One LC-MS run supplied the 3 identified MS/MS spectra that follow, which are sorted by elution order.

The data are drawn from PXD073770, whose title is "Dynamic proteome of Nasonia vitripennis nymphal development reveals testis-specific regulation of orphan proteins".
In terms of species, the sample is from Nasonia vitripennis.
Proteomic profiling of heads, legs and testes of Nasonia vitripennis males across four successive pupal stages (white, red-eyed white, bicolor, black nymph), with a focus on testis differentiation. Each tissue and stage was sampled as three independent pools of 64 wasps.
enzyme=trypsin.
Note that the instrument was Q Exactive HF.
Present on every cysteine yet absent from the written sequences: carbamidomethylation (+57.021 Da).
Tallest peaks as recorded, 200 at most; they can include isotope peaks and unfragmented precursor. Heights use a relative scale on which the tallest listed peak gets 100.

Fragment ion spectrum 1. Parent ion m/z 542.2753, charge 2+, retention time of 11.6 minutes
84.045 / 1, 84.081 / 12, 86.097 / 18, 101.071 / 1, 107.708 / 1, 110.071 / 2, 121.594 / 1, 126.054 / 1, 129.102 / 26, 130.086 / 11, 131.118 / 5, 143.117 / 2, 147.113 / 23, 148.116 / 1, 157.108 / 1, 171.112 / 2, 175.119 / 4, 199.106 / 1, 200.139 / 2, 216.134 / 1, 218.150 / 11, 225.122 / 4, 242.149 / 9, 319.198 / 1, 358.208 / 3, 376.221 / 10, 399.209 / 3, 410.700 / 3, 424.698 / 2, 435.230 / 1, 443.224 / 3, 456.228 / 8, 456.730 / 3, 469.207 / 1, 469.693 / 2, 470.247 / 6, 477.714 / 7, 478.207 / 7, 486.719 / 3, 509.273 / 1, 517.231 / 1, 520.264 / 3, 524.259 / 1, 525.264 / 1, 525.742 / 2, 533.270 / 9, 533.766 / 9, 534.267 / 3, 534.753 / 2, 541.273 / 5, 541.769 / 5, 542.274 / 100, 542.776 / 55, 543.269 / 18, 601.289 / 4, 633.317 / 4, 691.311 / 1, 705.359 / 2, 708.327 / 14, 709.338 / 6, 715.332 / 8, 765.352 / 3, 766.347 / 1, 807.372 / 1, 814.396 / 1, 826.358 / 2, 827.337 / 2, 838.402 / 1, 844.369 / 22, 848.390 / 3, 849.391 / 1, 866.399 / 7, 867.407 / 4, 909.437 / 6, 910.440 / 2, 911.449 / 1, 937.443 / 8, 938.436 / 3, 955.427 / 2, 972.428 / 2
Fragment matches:
immonium K-NH3 84.081
y1-H2O 129.102
y1-NH3 130.086
y1 147.113
y1 iso1 148.116
y2-H2O 200.139
y2 218.150
y3 319.198
y4-H2O 358.208
y4 376.221
b8-H2O++ 424.698
precursor-H2O++ 533.270
precursor-NH3++ 533.766
precursor-NH3++ iso1 534.267
precursor++ 542.274
precursor++ iso1 542.776
b6-NH3 691.311
b6 708.327
b7 765.352
a8 838.402
b8-H2O 848.390
b8-H2O iso1 849.391
b8 866.399
b8 iso1 867.407
y9-H2O 909.437
y9-H2O iso1 910.440
y9-H2O iso2 911.449
b9 937.443
Match: RTFSTDGTAK
P(correct): 90%
Modifications: none | Error: +0.4 ppm | Matched intensity: 62% | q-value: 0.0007
Likely also present: IQENMASHR [z=2] - y1 175.119, b2 242.149, y3 399.209, y4 470.247, y5 601.289, y6 715.332, y7 844.369, y8 972.428

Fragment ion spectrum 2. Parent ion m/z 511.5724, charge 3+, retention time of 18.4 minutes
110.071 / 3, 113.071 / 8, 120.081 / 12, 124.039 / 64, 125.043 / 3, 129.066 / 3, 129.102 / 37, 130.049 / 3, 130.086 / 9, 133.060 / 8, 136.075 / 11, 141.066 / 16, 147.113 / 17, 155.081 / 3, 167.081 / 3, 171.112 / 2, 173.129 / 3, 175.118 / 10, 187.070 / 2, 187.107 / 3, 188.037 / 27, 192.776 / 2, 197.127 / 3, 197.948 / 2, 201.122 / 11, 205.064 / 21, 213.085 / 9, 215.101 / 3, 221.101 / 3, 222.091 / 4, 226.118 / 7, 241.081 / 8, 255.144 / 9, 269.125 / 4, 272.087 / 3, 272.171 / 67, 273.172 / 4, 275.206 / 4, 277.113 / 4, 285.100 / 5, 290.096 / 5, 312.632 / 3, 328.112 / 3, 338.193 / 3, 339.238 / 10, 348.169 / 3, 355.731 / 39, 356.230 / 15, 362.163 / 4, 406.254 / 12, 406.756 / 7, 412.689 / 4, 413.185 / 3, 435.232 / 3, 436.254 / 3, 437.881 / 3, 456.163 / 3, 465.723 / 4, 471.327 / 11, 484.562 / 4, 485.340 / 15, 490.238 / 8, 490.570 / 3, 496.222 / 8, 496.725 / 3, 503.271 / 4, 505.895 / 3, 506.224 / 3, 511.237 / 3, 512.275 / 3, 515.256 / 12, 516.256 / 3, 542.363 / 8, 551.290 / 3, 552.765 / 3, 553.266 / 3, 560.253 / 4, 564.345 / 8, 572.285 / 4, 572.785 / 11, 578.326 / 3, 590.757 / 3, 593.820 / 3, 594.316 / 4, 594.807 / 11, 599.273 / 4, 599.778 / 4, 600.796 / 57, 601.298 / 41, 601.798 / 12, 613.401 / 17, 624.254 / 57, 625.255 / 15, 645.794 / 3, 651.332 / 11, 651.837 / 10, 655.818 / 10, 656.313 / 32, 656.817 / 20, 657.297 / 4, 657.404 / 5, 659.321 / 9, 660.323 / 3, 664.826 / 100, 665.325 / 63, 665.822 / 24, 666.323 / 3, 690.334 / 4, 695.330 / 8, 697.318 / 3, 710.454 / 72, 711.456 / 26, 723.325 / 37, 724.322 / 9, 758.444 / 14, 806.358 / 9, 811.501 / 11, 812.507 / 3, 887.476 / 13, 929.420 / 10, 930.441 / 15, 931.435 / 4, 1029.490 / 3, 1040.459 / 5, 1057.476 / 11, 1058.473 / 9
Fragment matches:
immonium F 120.081
b2-CH4SO 141.066
y1 175.118
b2 205.064
y2-NH3 255.144
b3-CH4SO 269.125
y2 272.171
y2 iso1 273.172
y10++ 465.723
precursor-CH4SO+++ 490.238
precursor-CH4SO+++ iso1 490.570
precursor-NH3+++ 505.895
y5 515.256
y5 iso1 516.256
y12++ 572.285
y13++ 600.796
y13++ iso1 601.298
y13++ iso2 601.798
y14-H2O++ 655.818
y14-NH3++ 656.313
y14-NH3++ iso1 656.817
y14++ 664.826
y14++ iso1 665.325
y14++ iso2 665.822
y14++ iso3 666.323
y10 930.441
Match: GM[+15.9949]QGGRPGGGFGGEPR
P(correct): 90%
Modifications: oxidation on M2 | Error: +0.2 ppm | Matched intensity: 38% | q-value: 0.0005
Likely also present: M[+15.9949]HGGGPAVTPGAPLKK [z=3] - y1 147.113, y2 275.206, b2 285.100, b5 456.163, y4 485.340, y6 613.401, b7 624.254, y7 710.454, b8 723.325, y8 811.501

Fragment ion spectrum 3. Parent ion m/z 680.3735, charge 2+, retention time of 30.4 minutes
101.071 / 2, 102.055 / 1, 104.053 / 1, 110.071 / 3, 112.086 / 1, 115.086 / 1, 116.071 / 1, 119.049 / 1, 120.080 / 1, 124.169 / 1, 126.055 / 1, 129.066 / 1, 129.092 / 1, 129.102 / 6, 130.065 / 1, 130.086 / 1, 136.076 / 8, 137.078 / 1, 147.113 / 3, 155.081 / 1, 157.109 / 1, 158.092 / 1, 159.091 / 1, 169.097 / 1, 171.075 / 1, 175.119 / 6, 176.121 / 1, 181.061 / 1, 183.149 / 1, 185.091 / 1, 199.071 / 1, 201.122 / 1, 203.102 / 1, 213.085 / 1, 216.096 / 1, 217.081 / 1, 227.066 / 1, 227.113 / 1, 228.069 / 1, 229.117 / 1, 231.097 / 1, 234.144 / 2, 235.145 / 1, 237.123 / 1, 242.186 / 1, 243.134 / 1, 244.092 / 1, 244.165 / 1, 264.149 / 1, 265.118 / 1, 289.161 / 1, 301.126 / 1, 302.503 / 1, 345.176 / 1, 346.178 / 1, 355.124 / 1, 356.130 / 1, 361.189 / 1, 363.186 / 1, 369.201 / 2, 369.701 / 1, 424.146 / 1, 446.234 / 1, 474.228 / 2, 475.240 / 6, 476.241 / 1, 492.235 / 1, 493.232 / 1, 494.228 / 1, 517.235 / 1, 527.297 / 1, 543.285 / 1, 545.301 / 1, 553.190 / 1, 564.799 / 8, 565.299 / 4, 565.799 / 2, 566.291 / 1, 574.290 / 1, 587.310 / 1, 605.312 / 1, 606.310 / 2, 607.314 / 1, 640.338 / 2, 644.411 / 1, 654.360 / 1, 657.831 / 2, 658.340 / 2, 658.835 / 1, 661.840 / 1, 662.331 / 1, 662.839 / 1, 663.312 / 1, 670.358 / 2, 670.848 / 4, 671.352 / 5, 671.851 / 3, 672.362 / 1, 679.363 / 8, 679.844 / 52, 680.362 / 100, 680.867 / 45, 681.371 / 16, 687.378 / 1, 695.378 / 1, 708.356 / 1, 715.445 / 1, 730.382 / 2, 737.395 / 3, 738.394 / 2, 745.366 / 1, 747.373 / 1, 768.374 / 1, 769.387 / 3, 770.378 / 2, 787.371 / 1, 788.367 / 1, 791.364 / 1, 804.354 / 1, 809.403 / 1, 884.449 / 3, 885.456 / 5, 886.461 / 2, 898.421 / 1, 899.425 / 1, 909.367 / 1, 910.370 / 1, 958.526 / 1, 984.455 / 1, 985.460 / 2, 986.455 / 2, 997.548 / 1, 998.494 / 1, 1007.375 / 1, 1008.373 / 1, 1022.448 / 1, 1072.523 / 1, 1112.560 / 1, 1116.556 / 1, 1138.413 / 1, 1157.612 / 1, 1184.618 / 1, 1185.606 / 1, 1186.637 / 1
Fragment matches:
immonium Q 101.071
immonium R-NH3 112.086
y1-H2O 157.109
y1-NH3 158.092
y1 175.119
y1 iso1 176.121
b5 517.235
y6 644.411
precursor-H2O++ 671.352
precursor-H2O++ iso1 671.851
y7 715.445
b8 787.371
y9 958.526
b10-NH3 984.455
b11 1072.523
y11-NH3 1184.618
b12 1185.606
Match: SASRDQAALTALR
P(correct): 90%
Modifications: none | Error: +4.3 ppm | Matched intensity: 6% | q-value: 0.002
Likely also present: TESRPVVDNWR [z=2] - b2 231.097, b4 474.228, y3 475.240, b8 884.449, y7 885.456, b9 998.494